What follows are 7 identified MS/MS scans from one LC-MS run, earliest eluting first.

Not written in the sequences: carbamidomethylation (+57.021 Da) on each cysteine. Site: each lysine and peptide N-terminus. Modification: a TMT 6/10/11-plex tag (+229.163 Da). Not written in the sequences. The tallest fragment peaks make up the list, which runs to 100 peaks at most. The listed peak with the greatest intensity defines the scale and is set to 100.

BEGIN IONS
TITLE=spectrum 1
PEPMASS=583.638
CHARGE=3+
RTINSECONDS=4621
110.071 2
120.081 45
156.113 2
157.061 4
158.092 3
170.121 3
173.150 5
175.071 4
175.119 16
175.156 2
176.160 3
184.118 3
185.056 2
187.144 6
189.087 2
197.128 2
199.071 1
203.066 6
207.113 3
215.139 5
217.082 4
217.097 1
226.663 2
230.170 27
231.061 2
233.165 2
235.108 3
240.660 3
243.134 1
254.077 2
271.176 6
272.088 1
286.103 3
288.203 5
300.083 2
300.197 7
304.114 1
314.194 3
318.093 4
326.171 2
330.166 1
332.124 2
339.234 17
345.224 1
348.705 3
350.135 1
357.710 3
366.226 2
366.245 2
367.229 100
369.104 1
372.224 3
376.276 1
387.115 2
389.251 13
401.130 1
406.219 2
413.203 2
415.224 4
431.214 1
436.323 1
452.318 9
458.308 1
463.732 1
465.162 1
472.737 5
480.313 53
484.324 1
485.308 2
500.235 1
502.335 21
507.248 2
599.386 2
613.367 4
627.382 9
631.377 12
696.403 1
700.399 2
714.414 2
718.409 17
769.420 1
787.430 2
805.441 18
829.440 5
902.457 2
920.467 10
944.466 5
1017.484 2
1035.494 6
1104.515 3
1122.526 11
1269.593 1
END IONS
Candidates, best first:
1. HIFSDDSSELTIR: 0.99
Backbone bonds with an ion: 12 of 12 | Order not fixed by the main ion series: none
Peak labels: H immonium 110.071; F immonium 120.081; internal SS-H2O 157.061; y1-NH3 158.092; internal SS 175.071; y1 175.119; b1^2 184.118; internal SD-H2O 185.056; internal LT-CO 187.144; internal SE-CO 189.087; internal LT-H2O 197.128; internal SE-H2O 199.071; internal SD 203.066; internal FS-CO 207.113; internal LT 215.139; internal SE 217.082; internal FS-H2O 217.097; whole tag 230.170; internal DD 231.061; internal FS 235.108; b2^2 240.660; internal EL 243.134; y2-NH3 271.176; internal SSE-H2O 286.103; y2 288.203; internal SDD-H2O 300.083; internal SSE 304.114; b3^2 314.194; internal SDD 318.093; internal SEL 330.166; internal FSD-H2O 332.124; a1 339.234; b4-H2O^2 348.705; internal FSD 350.135; b4^2 357.710; b1 367.229; y3-NH3 372.224; y3 389.251; b5-H2O^2 406.219; b5^2 415.224; internal SELT 431.214; a2 452.318; b6-H2O^2 463.732; internal FSDD 465.162; b6^2 472.737; b2 480.313; y4-H2O 484.324; y4-NH3 485.308; y4 502.335; b7-H2O^2 507.248; a3 599.386; y5-H2O 613.367; b3 627.382; y5 631.377; b4-H2O 696.403; y6-H2O 700.399; b4 714.414; y6 718.409; y7-H2O 787.430; y7 805.441; b5 829.440; y8-H2O 902.457; y8 920.467; b6 944.466; y9-H2O 1017.484; y9 1035.494; y10-H2O 1104.515; y10 1122.526; y11 1269.593

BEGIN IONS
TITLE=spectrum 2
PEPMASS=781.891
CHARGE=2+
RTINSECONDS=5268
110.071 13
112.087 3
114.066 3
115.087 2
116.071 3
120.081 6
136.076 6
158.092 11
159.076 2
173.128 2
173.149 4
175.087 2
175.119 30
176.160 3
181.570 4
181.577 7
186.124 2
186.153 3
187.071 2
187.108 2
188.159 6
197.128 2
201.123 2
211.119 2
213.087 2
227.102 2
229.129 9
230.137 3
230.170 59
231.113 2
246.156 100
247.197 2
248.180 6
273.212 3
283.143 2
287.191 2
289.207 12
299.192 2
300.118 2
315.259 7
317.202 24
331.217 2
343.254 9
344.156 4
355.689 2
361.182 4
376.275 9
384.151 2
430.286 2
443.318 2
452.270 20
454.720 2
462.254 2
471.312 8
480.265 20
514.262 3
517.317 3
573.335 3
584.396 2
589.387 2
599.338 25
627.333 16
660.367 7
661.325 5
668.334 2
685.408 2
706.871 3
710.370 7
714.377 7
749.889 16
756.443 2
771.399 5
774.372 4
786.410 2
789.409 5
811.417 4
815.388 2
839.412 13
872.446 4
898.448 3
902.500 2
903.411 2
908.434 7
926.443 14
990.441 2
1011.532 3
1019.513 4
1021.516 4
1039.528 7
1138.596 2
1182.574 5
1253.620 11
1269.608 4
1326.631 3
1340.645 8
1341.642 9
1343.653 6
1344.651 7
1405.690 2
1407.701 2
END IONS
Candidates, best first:
1. SYFM(+15.99)ESLVDAR: 0.99
Backbone bonds with an ion: 9 of 10 | Order not fixed by the main ion series: L7-V8
Peak labels: R-NH3 immonium 112.087; F immonium 120.081; Y immonium 136.076; y1-NH3 158.092; internal DA-CO 159.076; internal SL-CO 173.128; y1 175.119; internal DA 187.071; internal SL 201.123; y2-NH3 229.129; whole tag 230.170; y2 246.156; a1 289.207; b1 317.202; y3-NH3 344.156; y3 361.182; a2 452.270; b2-H2O 462.254; b2 480.265; y5 573.335; a3 599.338; b3 627.333; y6 660.367; b4-CH4SO 710.370; precursor-CH4SO^2 749.889; y7-H2O 771.399; b4 774.372; y7 789.409; b5-CH4SO 839.412; y8-CH4SO 872.446; b5 903.411; b6-CH4SO 926.443; b6 990.441; y9-CH4SO 1019.513; b7-CH4SO 1039.528; b8-CH4SO 1138.596; y10-CH4SO 1182.574; b9-CH4SO 1253.620

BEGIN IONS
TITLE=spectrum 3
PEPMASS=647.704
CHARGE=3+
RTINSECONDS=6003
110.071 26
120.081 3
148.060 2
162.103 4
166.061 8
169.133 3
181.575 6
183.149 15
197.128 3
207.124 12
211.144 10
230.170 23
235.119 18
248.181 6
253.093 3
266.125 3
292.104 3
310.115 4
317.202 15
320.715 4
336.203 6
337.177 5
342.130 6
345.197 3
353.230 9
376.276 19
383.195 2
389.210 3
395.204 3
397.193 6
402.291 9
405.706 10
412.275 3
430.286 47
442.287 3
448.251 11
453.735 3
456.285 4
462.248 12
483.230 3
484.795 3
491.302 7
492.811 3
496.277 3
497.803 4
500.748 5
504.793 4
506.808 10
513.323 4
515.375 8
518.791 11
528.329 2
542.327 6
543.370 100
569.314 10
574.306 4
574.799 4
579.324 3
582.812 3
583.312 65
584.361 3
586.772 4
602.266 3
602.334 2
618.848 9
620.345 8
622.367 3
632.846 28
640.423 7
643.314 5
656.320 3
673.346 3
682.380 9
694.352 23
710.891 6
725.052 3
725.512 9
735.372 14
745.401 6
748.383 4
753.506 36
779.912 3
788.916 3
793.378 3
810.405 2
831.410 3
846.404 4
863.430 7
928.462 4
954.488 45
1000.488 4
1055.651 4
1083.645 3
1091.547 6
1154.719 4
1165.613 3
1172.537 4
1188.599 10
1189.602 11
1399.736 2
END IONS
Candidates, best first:
1. SIIPLPHPVRPEDIE: 0.99
Backbone bonds with an ion: 9 of 14 | Order not fixed by the main ion series: P8-R10, P11-I14
Peak labels: H immonium 110.071; y1 148.060; whole tag 230.170; b1 317.202; internal PED 342.130; internal PVR 353.230; a2 402.291; b2-H2O 412.275; b2 430.286; a3 515.375; b3 543.370; internal PVRPE 579.324; y5 602.266; b4 640.423; internal PVRPED 694.352; a5 725.512; b5 753.506; y8 954.488; y9 1091.547; y10 1188.599; y10 isotope 1189.602
Probably mixed in: DGRDHIIEVVGSSM(+15.99)PLIGDHQDEDK (5+), giving y1 376.276; y2 491.302; y3 620.345; b4 673.346; y4 735.372; b5 810.405; y5 863.430; y6 1000.488; b8 1165.613; y8 1172.537

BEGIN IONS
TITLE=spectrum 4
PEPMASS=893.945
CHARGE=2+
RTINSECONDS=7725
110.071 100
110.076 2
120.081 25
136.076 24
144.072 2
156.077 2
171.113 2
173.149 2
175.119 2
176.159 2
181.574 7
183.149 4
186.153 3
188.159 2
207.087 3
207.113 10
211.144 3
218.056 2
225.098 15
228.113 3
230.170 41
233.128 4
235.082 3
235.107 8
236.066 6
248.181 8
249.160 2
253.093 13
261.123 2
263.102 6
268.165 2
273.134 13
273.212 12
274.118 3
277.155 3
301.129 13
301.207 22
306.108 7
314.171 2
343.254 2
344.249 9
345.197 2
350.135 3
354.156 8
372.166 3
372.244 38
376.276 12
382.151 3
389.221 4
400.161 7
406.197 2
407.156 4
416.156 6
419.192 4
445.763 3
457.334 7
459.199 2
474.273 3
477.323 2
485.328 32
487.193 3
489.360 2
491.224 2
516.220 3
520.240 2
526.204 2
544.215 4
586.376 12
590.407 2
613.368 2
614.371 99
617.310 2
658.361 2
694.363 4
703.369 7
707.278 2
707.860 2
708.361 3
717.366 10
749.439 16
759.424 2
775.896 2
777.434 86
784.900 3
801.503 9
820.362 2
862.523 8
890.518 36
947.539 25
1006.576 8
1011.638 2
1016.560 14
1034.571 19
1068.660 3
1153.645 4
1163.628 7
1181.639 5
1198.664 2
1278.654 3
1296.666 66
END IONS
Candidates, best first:
1. AALEYLGSFDHYAT: 0.99
Backbone bonds with an ion: 11 of 13 | Order not fixed by the main ion series: Y12-T14
Peak labels: H immonium 110.071; F immonium 120.081; Y immonium 136.076; internal LG 171.113; internal SF-CO 207.113; internal DH-CO 225.098; whole tag 230.170; internal SF 235.107; internal YL-CO 249.160; internal DH 253.093; internal FD 263.102; internal HY-CO 273.134; a1 273.212; internal YL 277.155; internal HY 301.129; b1 301.207; internal ALE 314.171; a2 344.249; internal SFD 350.135; internal HYA 372.166; b2 372.244; internal FDH 400.161; internal LEY 406.197; internal GSFD 407.156; internal DHY 416.156; a3 457.334; b3 485.328; internal SFDH 487.193; y4 491.224; a4 586.376; b4 614.371; b11-H2O^2 708.361; b11^2 717.366; a5 749.439; b5-H2O 759.424; b5 777.434; a6 862.523; b6 890.518; b7 947.539; a8 1006.576; b8-H2O 1016.560; b8 1034.571; a9 1153.645; b9-H2O 1163.628; b9 1181.639; b10-H2O 1278.654; b10 1296.666

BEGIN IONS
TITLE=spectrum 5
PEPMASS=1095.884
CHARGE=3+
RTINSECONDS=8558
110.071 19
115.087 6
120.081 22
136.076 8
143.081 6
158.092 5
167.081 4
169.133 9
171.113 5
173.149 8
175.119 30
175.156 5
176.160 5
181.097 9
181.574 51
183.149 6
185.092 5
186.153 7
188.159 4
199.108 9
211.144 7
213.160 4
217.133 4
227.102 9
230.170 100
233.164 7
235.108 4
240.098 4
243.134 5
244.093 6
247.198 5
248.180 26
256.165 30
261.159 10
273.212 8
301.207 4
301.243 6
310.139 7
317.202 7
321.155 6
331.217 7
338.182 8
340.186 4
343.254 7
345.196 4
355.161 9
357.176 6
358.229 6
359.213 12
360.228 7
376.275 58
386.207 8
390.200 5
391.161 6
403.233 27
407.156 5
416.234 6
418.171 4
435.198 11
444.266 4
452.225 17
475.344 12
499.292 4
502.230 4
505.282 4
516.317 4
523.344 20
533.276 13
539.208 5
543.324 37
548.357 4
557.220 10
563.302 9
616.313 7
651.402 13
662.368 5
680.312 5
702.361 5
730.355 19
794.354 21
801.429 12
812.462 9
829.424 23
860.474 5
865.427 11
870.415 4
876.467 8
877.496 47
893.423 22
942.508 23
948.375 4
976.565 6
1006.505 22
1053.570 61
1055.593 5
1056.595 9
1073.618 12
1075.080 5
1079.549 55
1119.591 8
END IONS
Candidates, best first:
1. SSEM(+15.99)NVLIPTEGGDFNEFPVPEQFK: 0.99
Backbone bonds with an ion: 13 of 24 | Order not fixed by the main ion series: S2-E3, P9-F18, P21-E22
Peak labels: F immonium 120.081; whole tag 230.170; internal EGG 244.093; b1 317.202; internal PEQ 355.161; y1 376.275; internal FNE 391.161; internal PEQF 502.230; a3 505.282; y2 523.344; b3 533.276; internal PTEGGD 557.220; b4-CH4SO 616.313; y3 651.402; b4 680.312; b5-CH4SO 730.355; b5 794.354; b6-CH4SO 829.424; y5-NH3 860.474; a6 865.427; y5 877.496; b6 893.423; b7-CH4SO 942.508; y6 976.565; b7 1006.505; b8-CH4SO 1055.593; y7-NH3 1056.595; y7 1073.618; b8 1119.591

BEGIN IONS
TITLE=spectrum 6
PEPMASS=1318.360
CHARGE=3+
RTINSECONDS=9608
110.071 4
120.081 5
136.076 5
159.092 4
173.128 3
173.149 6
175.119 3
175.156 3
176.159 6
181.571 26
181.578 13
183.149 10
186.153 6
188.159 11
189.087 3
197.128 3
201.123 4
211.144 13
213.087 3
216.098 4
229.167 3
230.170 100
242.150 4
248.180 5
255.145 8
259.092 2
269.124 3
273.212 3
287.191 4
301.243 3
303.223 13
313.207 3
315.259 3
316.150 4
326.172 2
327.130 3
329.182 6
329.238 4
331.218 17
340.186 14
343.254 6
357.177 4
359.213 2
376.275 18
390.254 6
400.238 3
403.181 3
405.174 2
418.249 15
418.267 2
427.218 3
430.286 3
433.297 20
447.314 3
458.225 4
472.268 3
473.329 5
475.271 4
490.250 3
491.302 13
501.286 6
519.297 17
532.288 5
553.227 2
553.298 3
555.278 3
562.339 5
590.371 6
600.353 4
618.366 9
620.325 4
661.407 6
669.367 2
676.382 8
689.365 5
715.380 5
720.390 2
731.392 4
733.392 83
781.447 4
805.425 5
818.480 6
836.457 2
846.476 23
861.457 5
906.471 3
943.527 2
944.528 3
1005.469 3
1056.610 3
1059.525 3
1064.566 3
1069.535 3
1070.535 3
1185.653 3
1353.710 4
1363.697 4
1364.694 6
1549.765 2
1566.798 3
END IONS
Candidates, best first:
1. TSTVDLPIESQLLWQLDREM(+15.99)LGLYTENEGK: 0.99
Backbone bonds with an ion: 17 of 29 | Order not fixed by the main ion series: S10-L21, G22-L23
Peak labels: Y immonium 136.076; W immonium 159.092; internal TV-CO 173.128; internal LP-CO 183.149; internal ST 189.087; internal TV 201.123; internal LP 211.144; internal SQ 216.098; whole tag 230.170; internal QL 242.150; a1 303.223; internal TVD 316.150; internal DLP 326.172; internal SQL 329.182; b1 331.218; internal PIE 340.186; internal QLD 357.177; y1 376.275; a2 390.254; b2-H2O 400.238; internal STVD 403.181; b2 418.249; internal PIES 427.218; y2 433.297; internal IESQ 458.225; a3 491.302; b3-H2O 501.286; b3 519.297; internal PIESQ 555.278; y3 562.339; a4 590.371; b4-H2O 600.353; b4 618.366; y9^2 620.325; y4 676.382; b5-H2O 715.380; b5 733.392; y5 805.425; a6 818.480; b6 846.476; y6 906.471; b7 943.527; b8 1056.610; y7 1069.535; y7 isotope 1070.535; b9 1185.653

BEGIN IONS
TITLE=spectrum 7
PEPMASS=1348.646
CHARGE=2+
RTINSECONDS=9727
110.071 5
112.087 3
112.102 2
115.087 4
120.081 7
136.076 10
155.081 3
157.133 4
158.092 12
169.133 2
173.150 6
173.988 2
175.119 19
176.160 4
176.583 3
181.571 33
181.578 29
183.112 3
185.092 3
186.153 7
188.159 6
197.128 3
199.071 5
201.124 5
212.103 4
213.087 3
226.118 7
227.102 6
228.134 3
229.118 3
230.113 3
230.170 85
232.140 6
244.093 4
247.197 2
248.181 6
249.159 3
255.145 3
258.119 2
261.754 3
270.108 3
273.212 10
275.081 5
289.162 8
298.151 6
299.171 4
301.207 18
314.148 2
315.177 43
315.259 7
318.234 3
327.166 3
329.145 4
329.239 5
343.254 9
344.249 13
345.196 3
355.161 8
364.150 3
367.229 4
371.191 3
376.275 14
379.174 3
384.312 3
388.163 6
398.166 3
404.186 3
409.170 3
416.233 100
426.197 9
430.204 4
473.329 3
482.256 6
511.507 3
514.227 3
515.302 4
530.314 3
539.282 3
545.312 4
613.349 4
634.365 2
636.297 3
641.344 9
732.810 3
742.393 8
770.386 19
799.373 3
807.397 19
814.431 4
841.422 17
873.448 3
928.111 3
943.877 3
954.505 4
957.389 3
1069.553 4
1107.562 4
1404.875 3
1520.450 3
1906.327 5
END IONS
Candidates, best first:
1. ADPQEAINCLNAAIDIYTDM(+15.99)GR: 0.90
Backbone bonds with an ion: 9 of 21 | Order not fixed by the main ion series: P3-Q4, N8-D19
Peak labels: R-NH3 immonium 112.087; Y immonium 136.076; y1-NH3 158.092; y1 175.119; whole tag 230.170; y2 232.140; a1 273.212; internal AIN 299.171; b1 301.207; y3-CH4SO 315.177; internal QEA 329.145; internal PQE 355.161; internal AAID 371.191; y3 379.174; internal INC 388.163; b2 416.233; internal PQEA 426.197; y4-CH4SO 430.204; internal PQEAI 539.282; a4 613.349; b4 641.344; a5 742.393; b5 770.386; y7-CH4SO 807.397; b6 841.422; b7 954.505

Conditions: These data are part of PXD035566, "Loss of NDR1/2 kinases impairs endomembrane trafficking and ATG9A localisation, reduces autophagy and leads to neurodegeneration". Sample organism: Mus musculus. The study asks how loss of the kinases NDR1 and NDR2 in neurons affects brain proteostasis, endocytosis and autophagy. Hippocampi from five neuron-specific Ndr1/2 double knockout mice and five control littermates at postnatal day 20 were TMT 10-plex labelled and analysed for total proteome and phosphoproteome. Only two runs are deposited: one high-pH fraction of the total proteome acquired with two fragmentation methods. Hippocampus lysis, trypsin digestion, TMT 10-plex labelling, pooling, C18 cleanup, sequential TiO2/Fe-NTA phosphoenrichment (flow-through for total proteome), high-pH reversed-phase fractionation; DDA on Orbitrap Eclipse with HCD MS2 or SPS MS3. Recorded for this sample: strain: C57BL/6J background; material: hippocampus; time: postnatal day 20; extract: total proteome (phospho-enrichment flow-through), high-pH reversed-phase fraction; tmt mix: 5 control and 5 Ndr1/2 double knockout hippocampi; fraction: high-pH fraction 4. Cleaved with trypsin. The measurements used Orbitrap Eclipse as the mass spectrometer and HCD for fragmentation.